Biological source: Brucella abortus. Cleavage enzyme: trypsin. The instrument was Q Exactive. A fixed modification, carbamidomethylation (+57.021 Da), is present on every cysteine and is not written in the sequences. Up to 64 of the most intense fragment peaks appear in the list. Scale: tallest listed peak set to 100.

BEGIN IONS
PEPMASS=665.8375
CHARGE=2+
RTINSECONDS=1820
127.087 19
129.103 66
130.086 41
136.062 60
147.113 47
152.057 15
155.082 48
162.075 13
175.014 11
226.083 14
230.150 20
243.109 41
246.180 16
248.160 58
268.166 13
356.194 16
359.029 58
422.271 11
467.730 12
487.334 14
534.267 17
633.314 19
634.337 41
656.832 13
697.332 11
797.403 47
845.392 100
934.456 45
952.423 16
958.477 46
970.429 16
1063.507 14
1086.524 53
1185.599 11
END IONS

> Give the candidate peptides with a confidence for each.
GPLEHYN[Deamidated]GTITK
Conf.: 90%

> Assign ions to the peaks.
- 147.113: y1
- 248.160: y2
- 634.337: y6
- 797.403: y7
- 934.456: y8
- 467.730: y8^2
- 1063.507: y9
- 155.082: b2
- 268.166: b3
- 534.267: b5
- 697.332: b6
- 970.429: b9
- 129.103: y1-H2O
- 130.086: y1-NH3
- 230.150: y2-H2O
- 952.423: b9-H2O
- 127.087: a2
- 656.832: precursor-H2O^2